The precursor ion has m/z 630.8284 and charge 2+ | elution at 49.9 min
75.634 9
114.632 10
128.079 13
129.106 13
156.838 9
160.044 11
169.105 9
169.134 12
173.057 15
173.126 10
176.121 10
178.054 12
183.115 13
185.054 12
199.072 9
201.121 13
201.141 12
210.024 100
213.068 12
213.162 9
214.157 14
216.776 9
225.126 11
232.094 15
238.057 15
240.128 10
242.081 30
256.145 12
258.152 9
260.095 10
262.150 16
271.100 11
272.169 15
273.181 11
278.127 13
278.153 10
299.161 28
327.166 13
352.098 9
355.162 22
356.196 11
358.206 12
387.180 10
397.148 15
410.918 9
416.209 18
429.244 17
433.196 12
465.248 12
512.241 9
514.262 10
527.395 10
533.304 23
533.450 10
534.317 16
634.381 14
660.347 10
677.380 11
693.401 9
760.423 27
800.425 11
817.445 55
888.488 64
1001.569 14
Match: GDSLAGQVSALSR
Probability: 99%
Also possible: none
Formula: C51H89N17O20
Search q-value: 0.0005
Protein's organism: Chlamydomonas reinhardtii
Measured neutral mass: 1259.642 Da
Stretches of unproven order: G1-D2, Q7-V8, S9-L11, S12-R13
Fragment matches:
75.634 9 ?
114.632 10 ?
128.079 13 ?
129.106 13 ?
156.838 9 ?
160.044 11 ?
169.105 9 ?
169.134 12 ?
173.057 15 b2
173.126 10 ?
176.121 10 ?
178.054 12 ?
183.115 13 ?
185.054 12 ?
199.072 9 ?
201.121 13 ?
201.141 12 ?
210.024 100 ?
213.068 12 ?
213.162 9 ?
214.157 14 ?
216.776 9 ?
225.126 11 ?
232.094 15 a3
238.057 15 ?
240.128 10 ?
242.081 30 b3-18
256.145 12 ?
258.152 9 ?
260.095 10 ?
262.150 16 y2
271.100 11 ?
272.169 15 ?
273.181 11 ?
278.127 13 ?
278.153 10 ?
299.161 28 ?
327.166 13 ?
352.098 9 ?
355.162 22 b4-18
356.196 11 ?
358.206 12 y3-17
387.180 10 ?
397.148 15 ?
410.918 9 ?
416.209 18 ?
429.244 17 y4-17
433.196 12 ?
465.248 12 ?
512.241 9 ?
514.262 10 ?
527.395 10 ?
533.304 23 y5
533.450 10 ?
534.317 16 ?
634.381 14 ?
660.347 10 ?
677.380 11 ?
693.401 9 ?
760.423 27 y7
800.425 11 y8-17
817.445 55 y8
888.488 64 y9
1001.569 14 y10

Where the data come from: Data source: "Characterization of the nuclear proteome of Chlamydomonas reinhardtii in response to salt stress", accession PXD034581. Organism of origin: Chlamydomonas reinhardtii. The study examines how the green alga Chlamydomonas reinhardtii adapts to moderate salt stress, which raises neutral lipid content without slowing growth. Exponential-phase cultures were given 0.1 M NaCl or plain TAP medium for 24 hours, and the nuclear proteome was compared in three biological replicates per condition. Experimental condition: strain: CC-503 cw92 mt+; material: cells; extract: nuclear proteins; medium: TAP medium; time: 24 h. The digestion used trypsin. MS/MS acquired on maXis.